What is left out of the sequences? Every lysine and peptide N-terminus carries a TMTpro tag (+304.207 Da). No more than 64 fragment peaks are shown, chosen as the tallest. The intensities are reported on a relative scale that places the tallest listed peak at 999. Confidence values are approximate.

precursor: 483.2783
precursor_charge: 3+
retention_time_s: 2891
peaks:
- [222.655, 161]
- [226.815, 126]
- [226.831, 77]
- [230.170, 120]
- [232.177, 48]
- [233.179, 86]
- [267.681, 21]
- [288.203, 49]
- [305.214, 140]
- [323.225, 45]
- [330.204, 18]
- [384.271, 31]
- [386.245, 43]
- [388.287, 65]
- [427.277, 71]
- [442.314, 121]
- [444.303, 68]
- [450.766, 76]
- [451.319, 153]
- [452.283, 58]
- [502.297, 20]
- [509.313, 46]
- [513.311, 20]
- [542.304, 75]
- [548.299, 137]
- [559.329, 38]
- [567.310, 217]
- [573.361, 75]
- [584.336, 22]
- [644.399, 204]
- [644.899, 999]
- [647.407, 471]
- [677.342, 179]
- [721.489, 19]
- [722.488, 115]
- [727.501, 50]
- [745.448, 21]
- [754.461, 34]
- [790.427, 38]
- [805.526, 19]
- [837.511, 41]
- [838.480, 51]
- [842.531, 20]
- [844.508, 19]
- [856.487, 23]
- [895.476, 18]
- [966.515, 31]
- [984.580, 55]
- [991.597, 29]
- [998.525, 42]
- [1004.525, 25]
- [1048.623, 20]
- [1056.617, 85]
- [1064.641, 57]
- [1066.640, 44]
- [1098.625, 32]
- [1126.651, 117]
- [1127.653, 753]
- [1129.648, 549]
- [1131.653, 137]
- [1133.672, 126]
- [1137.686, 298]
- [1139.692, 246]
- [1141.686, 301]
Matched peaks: 444.303 is y3, 222.655 is y3^2, 559.329 is y4, 386.245 is y6^2, 450.766 is y7^2, 548.299 is b2, 677.342 is b3, 790.427 is b4, 1004.525 is b6, 427.277 is y3-NH3, 542.304 is y4-NH3, 754.461 is y6-NH3, 998.525 is y8-NH3, 305.214 is tag ion
Candidate sequences:
#1 QDEIVDLRR | 0.90
Mods: only the fixed ones
Theoretical neutral mass: 1446.8115 Da
Precursor error: +1.1 ppm
Share of listed intensity explained: 15%
Bond coverage: 5 of 8
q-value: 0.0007
Observed mass: 1446.813 Da

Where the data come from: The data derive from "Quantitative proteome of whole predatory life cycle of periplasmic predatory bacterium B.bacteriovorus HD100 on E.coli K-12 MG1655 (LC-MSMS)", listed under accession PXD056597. Organism: Bdellovibrio bacteriovorus HD100. Sample details: strain: HD100 and K-12 MG1655; material: cell pellet; genotype: wild type; medium: Ca/HEPES buffer. Enzymatic digestion was performed using trypsin. Spectra from Orbitrap Fusion Lumos.